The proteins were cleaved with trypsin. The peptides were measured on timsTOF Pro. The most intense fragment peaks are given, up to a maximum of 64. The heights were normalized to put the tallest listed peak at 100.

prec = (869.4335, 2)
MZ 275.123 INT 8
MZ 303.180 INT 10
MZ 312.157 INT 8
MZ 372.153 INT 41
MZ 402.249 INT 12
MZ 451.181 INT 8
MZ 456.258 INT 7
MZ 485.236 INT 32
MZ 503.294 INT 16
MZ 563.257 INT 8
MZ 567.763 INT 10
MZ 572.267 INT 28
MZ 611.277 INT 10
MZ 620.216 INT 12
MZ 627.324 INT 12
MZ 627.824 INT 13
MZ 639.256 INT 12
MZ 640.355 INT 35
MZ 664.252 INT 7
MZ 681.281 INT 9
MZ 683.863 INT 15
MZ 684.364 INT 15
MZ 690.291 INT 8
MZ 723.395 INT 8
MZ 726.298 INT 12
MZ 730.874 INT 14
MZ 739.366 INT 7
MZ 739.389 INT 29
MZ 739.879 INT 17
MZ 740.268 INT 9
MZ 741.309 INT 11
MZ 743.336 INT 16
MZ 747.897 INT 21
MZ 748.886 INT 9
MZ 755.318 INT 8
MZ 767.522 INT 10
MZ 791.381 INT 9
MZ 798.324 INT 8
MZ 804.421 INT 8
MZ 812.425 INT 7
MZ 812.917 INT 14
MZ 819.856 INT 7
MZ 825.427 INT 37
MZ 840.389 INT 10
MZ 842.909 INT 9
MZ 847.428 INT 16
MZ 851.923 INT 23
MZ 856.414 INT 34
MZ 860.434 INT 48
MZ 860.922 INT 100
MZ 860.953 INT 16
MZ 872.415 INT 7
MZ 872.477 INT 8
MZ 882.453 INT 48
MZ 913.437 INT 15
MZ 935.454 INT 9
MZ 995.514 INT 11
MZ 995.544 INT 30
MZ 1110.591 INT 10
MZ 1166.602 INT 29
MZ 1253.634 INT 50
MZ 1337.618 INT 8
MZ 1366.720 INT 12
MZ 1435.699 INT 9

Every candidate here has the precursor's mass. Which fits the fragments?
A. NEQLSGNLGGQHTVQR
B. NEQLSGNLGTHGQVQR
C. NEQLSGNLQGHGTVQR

(A)
Matched b and y ions by option: 21 for A, 19 for B and 18 for C.

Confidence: 99%
Marked peaks: 303.180 -> y2, 402.249 -> y3, 503.294 -> y4, 640.355 -> y5, 825.427 -> y7, 882.453 -> y8, 995.544 -> y9, 1166.602 -> y11, 1253.634 -> y12, 627.324 -> y12^2, 1366.720 -> y13, 683.863 -> y13^2, 747.897 -> y14^2, 812.425 -> y15^2, 372.153 -> b3, 485.236 -> b4, 572.267 -> b5, 743.336 -> b7, 856.414 -> b8, 913.437 -> b9, 1435.699 -> b14, 739.389 -> y14-NH3^2, 611.277 -> b6-H2O, 726.298 -> b7-NH3, 860.434 -> precursor-H2O^2, 860.922 -> precursor-NH3^2, 627.824 -> y12^2 13C, 684.364 -> y13^2 13C